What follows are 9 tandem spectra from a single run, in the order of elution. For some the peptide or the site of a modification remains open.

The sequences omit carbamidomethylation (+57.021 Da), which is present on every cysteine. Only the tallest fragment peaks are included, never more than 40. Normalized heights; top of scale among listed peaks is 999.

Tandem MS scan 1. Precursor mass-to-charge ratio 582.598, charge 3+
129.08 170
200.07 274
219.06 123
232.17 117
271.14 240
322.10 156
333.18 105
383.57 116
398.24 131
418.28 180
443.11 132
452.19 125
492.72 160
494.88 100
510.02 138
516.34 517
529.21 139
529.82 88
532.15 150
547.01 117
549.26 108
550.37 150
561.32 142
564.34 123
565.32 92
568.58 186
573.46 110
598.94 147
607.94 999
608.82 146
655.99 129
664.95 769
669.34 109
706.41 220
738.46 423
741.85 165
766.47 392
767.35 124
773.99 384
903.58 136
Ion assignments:
- y2, 232.17
- y7, 669.34
- y8, 766.47
- y8 2+, 383.57
- y9, 903.58
- y9 2+, 452.19
- y10 2+, 510.02
- y14 2+, 738.46
- y14 3+, 492.72
- y15 2+, 773.99
- y15 3+, 516.34
- b2, 200.07
- b3, 271.14
- y4 or b4, 418.28
- y6 or b5, 532.15
- b11-H2O 2+ or y12-H2O 2+, 598.94
- y12 2+ or b11 2+, 607.94
- b13-H2O 2+ or y13-H2O 2+, 655.99
- y13 2+ or b13 2+, 664.95
- y8 M+1, 767.35
Suggested sequence: [Carbamyl]-GVAM[Oxidation]NPVDHPHGGGEGR - 0.75 / anything else - 0.25
Precursor neutral mass: 1744.772 Da

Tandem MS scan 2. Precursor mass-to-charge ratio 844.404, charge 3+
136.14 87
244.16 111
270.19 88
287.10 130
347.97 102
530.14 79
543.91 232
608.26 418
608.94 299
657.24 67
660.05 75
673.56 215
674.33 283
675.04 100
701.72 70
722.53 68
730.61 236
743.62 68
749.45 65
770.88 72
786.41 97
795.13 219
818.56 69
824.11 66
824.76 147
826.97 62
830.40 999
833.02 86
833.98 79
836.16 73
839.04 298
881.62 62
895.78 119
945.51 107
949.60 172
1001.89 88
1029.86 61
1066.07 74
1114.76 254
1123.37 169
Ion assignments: -
Suggested sequence: no peptide assigned
Precursor neutral mass: 2530.190 Da

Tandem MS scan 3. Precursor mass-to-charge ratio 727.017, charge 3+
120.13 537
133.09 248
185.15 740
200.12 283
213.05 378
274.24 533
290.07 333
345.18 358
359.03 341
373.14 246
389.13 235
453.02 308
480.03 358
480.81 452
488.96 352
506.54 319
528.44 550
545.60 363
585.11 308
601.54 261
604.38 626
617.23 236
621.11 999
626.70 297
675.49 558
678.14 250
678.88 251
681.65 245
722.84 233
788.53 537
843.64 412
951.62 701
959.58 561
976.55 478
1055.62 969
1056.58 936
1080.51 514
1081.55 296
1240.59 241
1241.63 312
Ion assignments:
- y2, 274.24
- y3, 389.13
- y5, 601.54
- y8, 843.64
- y10, 1055.62
- y10 2+, 528.44
- y14 2+, 722.84
- b10, 976.55
- b10 2+, 488.96
- y20-H2O 3+, 678.14
- y9 2+ or b10-H2O 2+, 480.03
- imm F, 120.13
Suggested sequence: QHGAINLGQGFPDGQGPDDVR with an M+1 precursor - 0.99
Chemical formula: C92H140N30O32 | Theoretical neutral mass: 2177.0250 Da | Share of listed intensity explained: 30% | Bonds covered: 7 of 20 | Precursor neutral mass: 2178.029 Da (M+1 peak)

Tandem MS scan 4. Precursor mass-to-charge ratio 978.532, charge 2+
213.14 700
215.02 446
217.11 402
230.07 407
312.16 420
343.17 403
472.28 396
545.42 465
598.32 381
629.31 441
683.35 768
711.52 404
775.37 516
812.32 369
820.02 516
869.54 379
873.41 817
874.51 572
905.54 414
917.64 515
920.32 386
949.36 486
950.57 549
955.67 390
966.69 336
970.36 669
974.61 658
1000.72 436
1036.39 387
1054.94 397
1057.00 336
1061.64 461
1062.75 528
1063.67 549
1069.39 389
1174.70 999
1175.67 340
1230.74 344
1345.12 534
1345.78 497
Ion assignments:
- y8, 873.41
- y9, 974.61
- y10, 1061.64
- y11, 1174.70
- b2, 213.14
- b3, 312.16
- y8 M+1, 874.51
- y11 M+1, 1175.67
Suggested sequence: VLVGQN[Deamidated]GLLSTPAASCVIR - 0.75 / anything else - 0.25
Precursor neutral mass: 1955.049 Da

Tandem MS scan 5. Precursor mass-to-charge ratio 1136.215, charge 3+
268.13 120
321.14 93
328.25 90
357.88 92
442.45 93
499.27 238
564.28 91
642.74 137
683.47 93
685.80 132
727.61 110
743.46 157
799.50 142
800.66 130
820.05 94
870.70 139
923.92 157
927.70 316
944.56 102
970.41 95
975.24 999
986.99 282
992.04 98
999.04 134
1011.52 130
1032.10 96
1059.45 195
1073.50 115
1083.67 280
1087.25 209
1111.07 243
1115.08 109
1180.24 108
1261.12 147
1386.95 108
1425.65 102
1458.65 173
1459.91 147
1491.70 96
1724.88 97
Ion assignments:
- y4, 442.45
- y5, 499.27
- y8, 799.50
- y9, 870.70
- y10, 927.70
- y12, 1083.67
- y19 2+, 975.24
- y21 2+, 1059.45
- y29 2+, 1491.70
- b7, 743.46
- b11 2+, 564.28
- b14, 1458.65
- y3-NH3, 328.25
- b19-H2O 2+, 992.04
Suggested sequence: N[Deamidated]GRPLGFPETGYPAPQGPYYCGVGASNVGPVAR - 0.40 / anything else - 0.60
Precursor neutral mass: 3405.623 Da

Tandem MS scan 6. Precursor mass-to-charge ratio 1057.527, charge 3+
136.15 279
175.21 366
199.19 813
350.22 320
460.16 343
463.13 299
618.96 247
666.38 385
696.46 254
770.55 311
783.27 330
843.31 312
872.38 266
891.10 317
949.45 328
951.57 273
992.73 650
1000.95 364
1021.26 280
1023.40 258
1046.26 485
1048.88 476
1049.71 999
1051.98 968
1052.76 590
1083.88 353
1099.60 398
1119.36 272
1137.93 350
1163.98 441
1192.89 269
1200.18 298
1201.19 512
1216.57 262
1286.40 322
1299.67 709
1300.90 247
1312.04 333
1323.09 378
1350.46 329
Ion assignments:
- y1, 175.21
- y8, 992.73
- prec-H2O 3+, 1051.98
- imm Y, 136.15
Suggested sequence: LSLAGFAACRALSTGFNDQPTKASRPYDR - 0.15 / QGDGN[Deamidated]GGGGATTVLVDTSPDLREQLIDAGVTR - 0.10 / anything else - 0.75
Precursor neutral mass: 3169.559 Da

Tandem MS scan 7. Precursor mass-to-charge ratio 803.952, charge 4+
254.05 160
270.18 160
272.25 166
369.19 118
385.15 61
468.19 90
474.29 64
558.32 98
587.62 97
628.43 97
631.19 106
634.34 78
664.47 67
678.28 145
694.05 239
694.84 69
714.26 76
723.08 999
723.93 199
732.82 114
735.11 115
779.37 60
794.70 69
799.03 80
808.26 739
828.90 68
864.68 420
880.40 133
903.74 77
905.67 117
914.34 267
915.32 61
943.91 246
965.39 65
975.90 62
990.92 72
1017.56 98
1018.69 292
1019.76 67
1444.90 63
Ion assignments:
- y4, 474.29
- y6, 678.28
- y8, 880.40
- y9, 1017.56
- y12 2+, 631.19
- y14, 1444.90
- y14 2+, 723.08
- y15 2+, 779.37
- y16 2+, 808.26
- y17 2+, 864.68
- y18 2+, 914.34
- y22 3+, 732.82
- y28 3+, 943.91
- b3, 272.25
- b4, 385.15
- b9, 905.67
- b10, 1018.69
- b11 2+, 558.32
- b14 2+, 694.05
- b17 2+, 828.90
- y3-H2O, 369.19
- y16-H2O 2+, 799.03
- b3-H2O, 254.05
- b10 M+1, 1019.76
Suggested sequence: GTLLPRPGILPGDVVLGLPSSGVHSN[Deamidated]GFSLVR - 0.95
Chemical formula: C145H238N40O42 | Theoretical neutral mass: 3211.7717 Da | Share of listed intensity explained: 77% | Bonds covered: 15 of 31 | Precursor neutral mass: 3211.779 Da

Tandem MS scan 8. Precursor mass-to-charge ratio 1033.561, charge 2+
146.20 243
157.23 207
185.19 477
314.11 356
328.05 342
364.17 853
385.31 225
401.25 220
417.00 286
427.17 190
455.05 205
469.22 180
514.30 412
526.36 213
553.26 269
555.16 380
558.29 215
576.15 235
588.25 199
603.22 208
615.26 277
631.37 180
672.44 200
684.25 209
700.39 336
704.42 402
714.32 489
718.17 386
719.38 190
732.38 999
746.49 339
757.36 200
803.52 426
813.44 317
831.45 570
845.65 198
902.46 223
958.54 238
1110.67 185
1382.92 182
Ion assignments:
- y6, 631.37
- y7, 746.49
- y8, 845.65
- y9, 958.54
- y13, 1382.92
- b2, 185.19
- b3, 314.11
- b4, 385.31
- b5, 514.30
- b7, 684.25
- a2, 157.23
Suggested sequence: AIEAELGPIDVLVN[Deamidated]NAGITR - 0.80 / AIEAELGPIDVLVNN[Deamidated]AGITR - 0.10
The doubt is over which residue is modified.
Precursor neutral mass: 2065.107 Da

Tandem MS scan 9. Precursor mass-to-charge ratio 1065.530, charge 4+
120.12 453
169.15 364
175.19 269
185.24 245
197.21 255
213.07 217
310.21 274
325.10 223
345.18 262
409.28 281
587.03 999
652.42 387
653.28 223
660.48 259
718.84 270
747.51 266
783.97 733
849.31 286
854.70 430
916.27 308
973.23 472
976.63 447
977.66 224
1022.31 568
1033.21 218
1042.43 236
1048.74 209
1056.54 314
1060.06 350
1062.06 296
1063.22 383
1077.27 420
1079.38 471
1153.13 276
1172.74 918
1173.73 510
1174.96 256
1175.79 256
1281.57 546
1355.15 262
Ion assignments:
- y1, 175.19
- y3, 345.18
- y6, 660.48
- y7, 747.51
- y10, 976.63
- y12, 1172.74
- y12 2+, 587.03
- y13 2+, 652.42
- b2, 213.07
- b3, 310.21
- b4, 409.28
- b12, 1281.57
- a2, 185.24
- imm F, 120.12
- y10 M+1, 977.66
- y12 M+1, 1173.73
Suggested sequence: VLPVPM[Oxidation]MNIVNGGAHADNPIDFQEFMVMPVGATSLSDAVR with an M+3 precursor - 0.30 / VLPVPMMNIVNGGAHADNPIDFQEFM[Oxidation]VMPVGATSLSDAVR with an M+3 precursor - 0.25 / VLPVPMM[Oxidation]NIVNGGAHADNPIDFQEFMVMPVGATSLSDAVR with an M+3 precursor - 0.15 / VLPVPMMNIVN[Deamidated]GGAHADNPIDFQEFM[Oxidation]VMPVGATSLSDAVR with an M+2 precursor - 0.10 / anything else - 0.20
Precursor neutral mass: 4258.091 Da (M+3 peak)

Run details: Organism: Methylorubrum extorquens PA1. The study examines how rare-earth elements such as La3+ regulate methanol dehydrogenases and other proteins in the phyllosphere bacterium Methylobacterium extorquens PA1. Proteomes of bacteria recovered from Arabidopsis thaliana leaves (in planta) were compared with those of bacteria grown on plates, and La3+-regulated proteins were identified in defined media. Sample conditions: strain: PA1; material: bacterial cells. Proteolysis was carried out with trypsin. Spectra were acquired by HCD fragmentation; the instrument was Orbitrap Fusion. Low-resolution MS/MS; allow 0.5 m/z on fragment masses.